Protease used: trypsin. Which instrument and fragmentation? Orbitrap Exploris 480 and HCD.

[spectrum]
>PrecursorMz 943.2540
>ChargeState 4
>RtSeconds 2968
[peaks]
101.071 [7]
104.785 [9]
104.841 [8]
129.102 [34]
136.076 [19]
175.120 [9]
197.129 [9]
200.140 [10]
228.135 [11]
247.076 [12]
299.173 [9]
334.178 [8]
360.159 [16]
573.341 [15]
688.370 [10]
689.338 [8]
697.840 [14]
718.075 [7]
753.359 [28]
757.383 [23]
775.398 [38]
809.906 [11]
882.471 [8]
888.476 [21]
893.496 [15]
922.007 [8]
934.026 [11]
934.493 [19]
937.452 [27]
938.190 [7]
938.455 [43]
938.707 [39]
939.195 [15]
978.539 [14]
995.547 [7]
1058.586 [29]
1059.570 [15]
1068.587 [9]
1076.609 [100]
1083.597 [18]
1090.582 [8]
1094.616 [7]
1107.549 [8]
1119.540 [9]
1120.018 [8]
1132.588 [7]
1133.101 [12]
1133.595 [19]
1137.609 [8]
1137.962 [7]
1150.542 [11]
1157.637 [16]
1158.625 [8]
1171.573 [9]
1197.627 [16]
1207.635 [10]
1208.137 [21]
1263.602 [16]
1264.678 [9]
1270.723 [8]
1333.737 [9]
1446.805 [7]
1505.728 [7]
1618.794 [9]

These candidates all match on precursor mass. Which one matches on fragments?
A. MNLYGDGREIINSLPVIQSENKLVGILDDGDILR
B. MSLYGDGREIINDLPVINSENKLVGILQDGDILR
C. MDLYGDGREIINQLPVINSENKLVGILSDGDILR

The answer is MDLYGDGREIINQLPVINSENKLVGILSDGDILR, option C.

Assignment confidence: almost certain
Matched peaks:
101.071  imm. Q
136.076  imm. Y
175.120  y1
197.129  PV internal
200.140  IN-CO internal
228.135  IN internal
247.076  b2
334.178  LYG internal
360.159  b3
573.341  y5
688.370  y6
689.338  b12++
718.075  y20+++
753.359  b13++
757.383  y7-H2O
775.398  y7
809.906  b14++
888.476  y8
922.007  y17++
978.539  y18++
1058.586  y10
1076.609  y20++
1137.609  y31+++
1150.542  b10
1157.637  y11
1263.602  b11
1270.723  y12
1505.728  b13
1618.794  b14